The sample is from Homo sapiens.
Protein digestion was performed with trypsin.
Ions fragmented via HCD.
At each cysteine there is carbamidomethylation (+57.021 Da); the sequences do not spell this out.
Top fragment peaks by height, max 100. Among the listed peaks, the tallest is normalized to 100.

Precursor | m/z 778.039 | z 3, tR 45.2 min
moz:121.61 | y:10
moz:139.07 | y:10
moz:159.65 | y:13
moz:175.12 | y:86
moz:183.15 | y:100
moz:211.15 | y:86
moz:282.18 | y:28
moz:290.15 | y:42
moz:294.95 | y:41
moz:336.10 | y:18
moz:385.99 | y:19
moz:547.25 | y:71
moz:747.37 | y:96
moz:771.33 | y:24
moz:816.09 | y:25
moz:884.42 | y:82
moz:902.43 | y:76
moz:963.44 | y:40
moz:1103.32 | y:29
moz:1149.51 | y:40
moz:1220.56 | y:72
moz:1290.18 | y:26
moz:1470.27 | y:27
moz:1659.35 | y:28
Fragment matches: y1 = 175.12, internal IP-CO = 183.15, internal IP = 211.15, internal PIA = 282.18, y2 = 290.15, y4 = 547.25, y6 = 747.37, b8-H2O = 771.33, b9-H2O = 884.42, b9 = 902.43, y8 = 963.44, y10 = 1149.51, y11 = 1220.56
First choice: TPPSTSMSIPIAGESESLQEDR - 90%
Modifications: none; Chemical formula: C96H158N26O39S; Theoretical neutral mass: 2331.0900 Da; Matched intensity: 77%; Species: Homo sapiens; Measured neutral mass: 2331.095 Da; Stretches of unproven order: T1-I9, P10-I11, G13-E14, S15-E16, S17-L18, Q19-E20